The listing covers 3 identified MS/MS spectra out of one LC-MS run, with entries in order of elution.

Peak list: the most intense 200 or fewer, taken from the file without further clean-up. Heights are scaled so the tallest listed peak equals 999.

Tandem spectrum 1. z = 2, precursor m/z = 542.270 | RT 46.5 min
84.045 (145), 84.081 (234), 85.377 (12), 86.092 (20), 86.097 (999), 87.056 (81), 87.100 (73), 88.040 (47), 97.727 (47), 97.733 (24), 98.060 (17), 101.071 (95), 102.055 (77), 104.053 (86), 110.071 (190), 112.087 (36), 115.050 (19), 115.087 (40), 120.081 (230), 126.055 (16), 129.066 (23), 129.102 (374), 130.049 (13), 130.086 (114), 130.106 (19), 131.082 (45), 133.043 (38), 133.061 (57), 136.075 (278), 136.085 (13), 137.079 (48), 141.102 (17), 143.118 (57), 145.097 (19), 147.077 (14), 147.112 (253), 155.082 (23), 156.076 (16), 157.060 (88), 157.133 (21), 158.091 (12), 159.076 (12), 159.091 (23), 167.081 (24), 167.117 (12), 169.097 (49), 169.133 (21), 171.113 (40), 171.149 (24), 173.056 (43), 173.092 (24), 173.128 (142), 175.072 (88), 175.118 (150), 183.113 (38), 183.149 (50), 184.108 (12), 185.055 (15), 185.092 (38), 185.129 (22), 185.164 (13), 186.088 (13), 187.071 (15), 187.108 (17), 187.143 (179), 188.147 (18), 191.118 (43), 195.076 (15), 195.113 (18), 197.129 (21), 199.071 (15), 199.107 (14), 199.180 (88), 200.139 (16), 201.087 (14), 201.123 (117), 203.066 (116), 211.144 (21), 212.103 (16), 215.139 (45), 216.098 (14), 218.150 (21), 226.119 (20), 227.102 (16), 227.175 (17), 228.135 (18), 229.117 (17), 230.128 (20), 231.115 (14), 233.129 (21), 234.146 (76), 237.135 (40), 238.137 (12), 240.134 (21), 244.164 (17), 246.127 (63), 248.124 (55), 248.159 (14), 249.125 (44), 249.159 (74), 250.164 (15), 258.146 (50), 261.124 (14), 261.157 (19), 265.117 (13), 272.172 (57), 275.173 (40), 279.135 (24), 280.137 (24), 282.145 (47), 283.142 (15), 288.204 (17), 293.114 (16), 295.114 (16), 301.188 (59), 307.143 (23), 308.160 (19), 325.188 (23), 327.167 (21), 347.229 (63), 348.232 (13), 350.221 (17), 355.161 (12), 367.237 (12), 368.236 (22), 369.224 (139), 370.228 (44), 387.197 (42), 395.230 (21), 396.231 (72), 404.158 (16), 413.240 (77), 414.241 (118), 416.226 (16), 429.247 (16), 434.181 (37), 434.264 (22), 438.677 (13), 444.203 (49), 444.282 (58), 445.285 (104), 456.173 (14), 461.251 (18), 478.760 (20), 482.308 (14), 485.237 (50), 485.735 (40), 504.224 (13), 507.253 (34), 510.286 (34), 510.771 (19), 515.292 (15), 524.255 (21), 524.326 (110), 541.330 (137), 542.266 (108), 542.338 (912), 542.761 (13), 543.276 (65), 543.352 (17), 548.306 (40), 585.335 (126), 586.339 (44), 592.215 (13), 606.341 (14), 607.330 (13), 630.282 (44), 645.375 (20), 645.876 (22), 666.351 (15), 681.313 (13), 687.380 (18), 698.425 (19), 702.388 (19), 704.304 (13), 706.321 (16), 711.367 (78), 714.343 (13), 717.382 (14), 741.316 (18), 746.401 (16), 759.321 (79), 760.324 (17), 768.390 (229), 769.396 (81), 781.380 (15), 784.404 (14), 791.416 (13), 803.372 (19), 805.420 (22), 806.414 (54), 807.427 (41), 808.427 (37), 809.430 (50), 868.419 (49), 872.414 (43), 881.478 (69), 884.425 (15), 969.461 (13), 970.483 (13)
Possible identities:
#1 SDLGYNSLSK [very high, 99%]
Protein's organism: Mus musculus | Measured neutral mass: 1082.525 Da
Labelled peaks: 86.097 (immonium L/I), 129.102 (y1-H2O), 136.075 (immonium Y), 147.112 (y1), 84.081 (immonium K-NH3), 768.390 (y7), 203.066 (b2), 130.086 (y1-NH3), 175.072 (a2), 87.056 (immonium N), 769.396 (y7 13C), 711.367 (y6), 234.146 (y2), 87.100 (immonium L/I 13C), 881.478 (y8), 347.229 (y3), 137.079 (immonium Y 13C), 88.040 (immonium D), 548.306 (y5), 434.264 (y4), 130.106 (y1-H2O 13C), 185.055 (b2-H2O), 348.232 (y3 13C), 355.161 (b4-H2O)

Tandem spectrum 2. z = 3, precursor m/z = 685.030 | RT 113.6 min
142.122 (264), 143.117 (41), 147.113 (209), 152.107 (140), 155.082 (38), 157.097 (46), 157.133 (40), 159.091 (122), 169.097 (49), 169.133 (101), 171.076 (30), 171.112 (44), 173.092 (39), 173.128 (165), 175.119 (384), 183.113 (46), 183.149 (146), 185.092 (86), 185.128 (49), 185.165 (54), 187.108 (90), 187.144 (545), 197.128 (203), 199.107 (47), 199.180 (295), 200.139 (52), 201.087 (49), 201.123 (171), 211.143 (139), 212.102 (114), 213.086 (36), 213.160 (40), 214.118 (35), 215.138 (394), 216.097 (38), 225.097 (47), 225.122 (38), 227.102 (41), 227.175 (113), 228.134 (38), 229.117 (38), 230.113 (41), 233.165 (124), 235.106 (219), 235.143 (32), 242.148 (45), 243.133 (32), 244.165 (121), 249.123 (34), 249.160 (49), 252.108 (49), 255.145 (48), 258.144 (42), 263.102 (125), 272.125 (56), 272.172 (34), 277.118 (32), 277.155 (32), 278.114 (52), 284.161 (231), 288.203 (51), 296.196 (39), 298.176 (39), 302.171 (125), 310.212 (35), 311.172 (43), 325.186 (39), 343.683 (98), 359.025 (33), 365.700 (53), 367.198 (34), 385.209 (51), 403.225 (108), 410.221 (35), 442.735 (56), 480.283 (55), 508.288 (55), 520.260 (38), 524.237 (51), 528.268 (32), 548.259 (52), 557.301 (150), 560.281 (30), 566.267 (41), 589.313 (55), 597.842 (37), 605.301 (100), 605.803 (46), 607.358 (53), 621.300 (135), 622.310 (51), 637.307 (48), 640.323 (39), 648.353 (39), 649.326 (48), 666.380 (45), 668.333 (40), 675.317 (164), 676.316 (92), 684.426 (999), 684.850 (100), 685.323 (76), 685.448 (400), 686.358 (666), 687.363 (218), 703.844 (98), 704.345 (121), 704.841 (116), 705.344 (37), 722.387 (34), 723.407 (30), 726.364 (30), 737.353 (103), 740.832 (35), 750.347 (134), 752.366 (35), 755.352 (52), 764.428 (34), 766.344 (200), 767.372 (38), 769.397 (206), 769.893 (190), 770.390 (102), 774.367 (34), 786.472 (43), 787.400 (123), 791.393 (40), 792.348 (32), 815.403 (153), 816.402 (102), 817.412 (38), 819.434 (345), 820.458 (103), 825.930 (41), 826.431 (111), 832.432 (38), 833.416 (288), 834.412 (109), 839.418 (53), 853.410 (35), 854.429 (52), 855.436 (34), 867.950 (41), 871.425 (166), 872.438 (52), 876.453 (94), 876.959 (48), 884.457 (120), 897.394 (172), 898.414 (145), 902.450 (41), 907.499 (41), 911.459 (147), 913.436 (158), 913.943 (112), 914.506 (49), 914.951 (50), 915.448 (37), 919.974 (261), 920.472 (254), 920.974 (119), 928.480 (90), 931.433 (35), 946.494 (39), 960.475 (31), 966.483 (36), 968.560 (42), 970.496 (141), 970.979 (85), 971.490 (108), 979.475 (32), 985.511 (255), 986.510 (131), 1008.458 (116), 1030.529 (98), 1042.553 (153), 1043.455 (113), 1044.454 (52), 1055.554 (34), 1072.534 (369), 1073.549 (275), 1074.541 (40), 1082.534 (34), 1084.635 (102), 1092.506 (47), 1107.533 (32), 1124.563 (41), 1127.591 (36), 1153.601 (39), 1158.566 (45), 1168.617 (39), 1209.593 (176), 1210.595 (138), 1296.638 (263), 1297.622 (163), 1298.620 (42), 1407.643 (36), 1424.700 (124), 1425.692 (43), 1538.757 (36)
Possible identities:
#1 LTSTLLQSHSGIEPWLDR [very high, 99%]
Protein's organism: Mus musculus | Measured neutral mass: 2052.068 Da
Labelled peaks: 187.144 (a2), 215.138 (b2), 175.119 (y1), 1072.534 (y9), 1296.638 (y11), 919.974 (y16++), 985.511 (y8), 920.472 (y16++ 13C), 284.161 (b3-H2O), 769.397 (y13++), 197.128 (b2-H2O), 769.893 (y13++ 13C), 1209.593 (y10), 815.403 (y6), 911.459 (y7-NH3), 970.496 (y17++), 1210.595 (y10 13C), 986.510 (y8 13C), 302.171 (b3), 1424.700 (y12), 159.091 (immonium W), 704.345 (y12-NH3++), 920.974 (y16++ 13C2), 704.841 (y12-NH3++ 13C), 403.225 (b4), 816.402 (y6 13C), 770.390 (y13++ 13C2), 605.301 (y10++), 703.844 (y12-H2O++), 343.683 (y5++), 876.453 (y15++), 928.480 (y7), 589.313 (y4), 385.209 (b4-H2O), 876.959 (y15++ 13C), 605.803 (y10++ 13C), 1425.692 (y12 13C), 258.144 (int SGI), 867.950 (y15-NH3++), 825.930 (b15++), 817.412 (y6 13C2), 705.344 (y12-NH3++ 13C2), 1407.643 (y12-NH3), 528.268 (y9-NH3++)

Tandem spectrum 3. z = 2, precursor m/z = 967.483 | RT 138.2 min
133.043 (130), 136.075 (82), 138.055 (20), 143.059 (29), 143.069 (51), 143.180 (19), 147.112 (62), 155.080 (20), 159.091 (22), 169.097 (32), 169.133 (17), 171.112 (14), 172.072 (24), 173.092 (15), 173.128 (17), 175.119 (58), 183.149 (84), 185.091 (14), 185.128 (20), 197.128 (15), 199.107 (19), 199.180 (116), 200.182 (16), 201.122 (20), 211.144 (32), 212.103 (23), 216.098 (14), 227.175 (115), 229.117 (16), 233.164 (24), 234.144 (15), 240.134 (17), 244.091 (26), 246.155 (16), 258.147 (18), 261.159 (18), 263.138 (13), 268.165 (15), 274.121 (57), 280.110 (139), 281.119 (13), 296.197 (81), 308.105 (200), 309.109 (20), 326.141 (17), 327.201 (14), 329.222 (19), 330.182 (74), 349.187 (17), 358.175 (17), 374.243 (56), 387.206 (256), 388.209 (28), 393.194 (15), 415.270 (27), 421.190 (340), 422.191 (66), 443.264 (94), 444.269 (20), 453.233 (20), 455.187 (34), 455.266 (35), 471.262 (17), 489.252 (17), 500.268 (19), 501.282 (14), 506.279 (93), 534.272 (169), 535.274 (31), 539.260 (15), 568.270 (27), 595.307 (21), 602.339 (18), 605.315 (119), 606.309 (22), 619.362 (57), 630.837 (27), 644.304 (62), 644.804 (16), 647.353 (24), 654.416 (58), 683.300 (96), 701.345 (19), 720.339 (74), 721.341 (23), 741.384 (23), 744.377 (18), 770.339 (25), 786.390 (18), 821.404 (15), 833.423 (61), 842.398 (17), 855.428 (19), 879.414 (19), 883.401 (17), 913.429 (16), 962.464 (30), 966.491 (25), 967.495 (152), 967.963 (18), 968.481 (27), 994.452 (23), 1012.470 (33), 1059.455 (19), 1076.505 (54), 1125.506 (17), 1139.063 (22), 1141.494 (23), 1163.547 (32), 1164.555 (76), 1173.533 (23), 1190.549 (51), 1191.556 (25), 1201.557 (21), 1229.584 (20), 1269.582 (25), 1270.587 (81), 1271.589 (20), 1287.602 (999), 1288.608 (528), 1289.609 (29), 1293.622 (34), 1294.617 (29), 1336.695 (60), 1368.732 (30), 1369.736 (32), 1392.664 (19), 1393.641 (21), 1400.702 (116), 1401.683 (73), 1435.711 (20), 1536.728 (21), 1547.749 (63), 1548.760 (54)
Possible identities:
#1 LLC[+57.0215]FLPNNELDSLEEK [very high, 99%]
Protein's organism: Mus musculus | Measured neutral mass: 1932.951 Da
Labelled peaks: 1287.602 (y11), 1288.608 (y11 13C), 421.190 (int LC[+57.0215]F), 387.206 (b3), 308.105 (int C[+57.0215]F), 534.272 (b4), 280.110 (int C[+57.0215]F-CO), 133.043 (immonium C(cam)), 605.315 (y5), 199.180 (a2), 227.175 (b2), 683.300 (int PNNELD), 506.279 (a4), 183.149 (int LP-CO), 720.339 (y6), 422.191 (int LC[+57.0215]F 13C), 1547.749 (y13), 644.304 (y11++), 147.112 (y1), 833.423 (y7), 619.362 (a5), 274.121 (int LC[+57.0215]), 1076.505 (y9), 1548.760 (y13 13C), 1190.549 (y10), 455.187 (int PNNE), 211.144 (int LP), 535.274 (b4 13C), 962.464 (y8), 1289.609 (y11 13C2), 388.209 (b3 13C), 568.270 (int PNNEL), 244.091 (int NE), 1191.556 (y10 13C), 1269.582 (y11-H2O), 233.164 (int FL-CO), 647.353 (b5), 1173.533 (y10-NH3), 212.103 (int PN), 721.341 (y6 13C), 309.109 (int C[+57.0215]F 13C), 201.122 (int SL), 500.268 (y4-H2O), 258.147 (y2-H2O), 261.159 (int FL), 173.128 (int SL-CO), 644.804 (y11++ 13C), 229.117 (int LD), 200.182 (a2 13C), 216.098 (int NE-CO)

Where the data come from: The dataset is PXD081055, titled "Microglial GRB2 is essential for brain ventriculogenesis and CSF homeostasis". The sample material stems from Mus musculus. Sample details: material: whole brain; genotype: wild type (Grb2 fl/fl control). The digesting enzyme was trypsin. Fragmentation by HCD; spectra measured on Q Exactive Plus.